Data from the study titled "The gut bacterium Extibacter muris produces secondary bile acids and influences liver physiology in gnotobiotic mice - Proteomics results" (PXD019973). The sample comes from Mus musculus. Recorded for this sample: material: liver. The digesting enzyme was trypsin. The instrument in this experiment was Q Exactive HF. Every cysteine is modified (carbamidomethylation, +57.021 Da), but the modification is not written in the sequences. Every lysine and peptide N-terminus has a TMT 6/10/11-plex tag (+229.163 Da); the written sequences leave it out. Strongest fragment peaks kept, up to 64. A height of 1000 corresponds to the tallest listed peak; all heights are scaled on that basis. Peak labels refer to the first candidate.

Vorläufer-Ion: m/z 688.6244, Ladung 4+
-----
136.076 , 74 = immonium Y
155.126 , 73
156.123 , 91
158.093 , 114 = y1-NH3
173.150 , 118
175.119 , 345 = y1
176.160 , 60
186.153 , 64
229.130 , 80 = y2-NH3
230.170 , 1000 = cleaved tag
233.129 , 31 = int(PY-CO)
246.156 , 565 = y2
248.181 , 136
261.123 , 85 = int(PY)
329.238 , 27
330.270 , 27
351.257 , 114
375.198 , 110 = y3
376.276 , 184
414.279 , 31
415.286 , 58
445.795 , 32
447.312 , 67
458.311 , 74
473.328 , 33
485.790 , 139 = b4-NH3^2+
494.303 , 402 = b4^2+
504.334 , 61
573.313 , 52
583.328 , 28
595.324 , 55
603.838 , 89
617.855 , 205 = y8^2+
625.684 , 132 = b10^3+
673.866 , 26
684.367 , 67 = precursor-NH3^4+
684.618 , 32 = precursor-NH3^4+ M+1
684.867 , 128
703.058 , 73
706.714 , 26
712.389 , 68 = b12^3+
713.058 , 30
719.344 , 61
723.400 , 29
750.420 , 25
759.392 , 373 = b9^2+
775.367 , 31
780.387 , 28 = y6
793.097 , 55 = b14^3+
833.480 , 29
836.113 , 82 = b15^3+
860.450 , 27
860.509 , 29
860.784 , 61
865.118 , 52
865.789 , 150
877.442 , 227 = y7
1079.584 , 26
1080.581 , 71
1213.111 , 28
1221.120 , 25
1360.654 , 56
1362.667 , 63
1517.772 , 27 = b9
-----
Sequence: KREDCSPADKPYIEEAR
Confidence: high
Formula: C110[13C]12H198N29[15N]3O37S | Theoretical neutral mass: 2750.4630 Da | Precursor error: +2.0 ppm | Share of listed intensity explained: 63% | Bonds covered: 8 of 16 | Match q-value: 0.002 | Source protein: Carboxymethylenebutenolidase homolog (Cmbl, Q8R1G2) | Position in protein: 218-234 | Observed mass: 2750.468 Da | Order not fixed by the main ion series: K1-D4, C5-D9, I13-E14